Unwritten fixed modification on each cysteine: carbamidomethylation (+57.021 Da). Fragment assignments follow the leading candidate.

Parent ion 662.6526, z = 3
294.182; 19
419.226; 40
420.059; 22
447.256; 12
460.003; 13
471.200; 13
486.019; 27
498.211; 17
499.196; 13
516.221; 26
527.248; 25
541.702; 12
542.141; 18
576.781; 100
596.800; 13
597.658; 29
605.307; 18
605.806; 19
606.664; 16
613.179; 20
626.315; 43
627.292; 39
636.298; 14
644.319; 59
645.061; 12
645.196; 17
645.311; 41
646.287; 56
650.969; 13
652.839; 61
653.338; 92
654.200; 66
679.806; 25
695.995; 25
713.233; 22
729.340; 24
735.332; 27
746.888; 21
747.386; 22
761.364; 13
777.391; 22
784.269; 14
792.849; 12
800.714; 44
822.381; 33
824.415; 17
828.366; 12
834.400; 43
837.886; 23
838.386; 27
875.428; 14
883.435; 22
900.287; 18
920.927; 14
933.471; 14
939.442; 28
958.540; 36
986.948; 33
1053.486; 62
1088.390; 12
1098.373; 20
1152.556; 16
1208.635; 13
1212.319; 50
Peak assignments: 576.78 y_10(2+), 1053.49 y_9, 646.29 b_7-H2O, 834.40 b_9, 626.32 y_11(2+), 939.44 y_8, 735.33 b_8, 527.25 y_9(2+), 883.44 y_17(2+), 747.39 y_14(2+) 13C, 746.89 y_14(2+), 294.18 y_2, 824.42 y_7, 1152.56 y_10, 933.47 b_10
Candidates:
1. GYDSAGIAVVNDDNTTVFK (confidence 0.90)
Monoisotopic mass: 1984.9378 Da
Precursor error: -0.9 ppm
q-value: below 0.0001
From protein: Glutamine--fructose-6-phosphate aminotransferase [isomerizing] (glmS, P64227)
Taxon: Staphylococcus aureus

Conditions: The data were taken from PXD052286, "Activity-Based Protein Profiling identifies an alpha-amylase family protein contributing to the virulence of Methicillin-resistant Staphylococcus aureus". Sample from Staphylococcus aureus. Sample details: strain: USA300 JE2; material: cells; medium: tryptic soy agar with 100 mM MgCl2; time: 24 h growth; extract: streptavidin enrichment of probe-labelled proteins. Digestion enzyme: trypsin. Instrument used: LTQ Orbitrap. Fragmentation used: CID.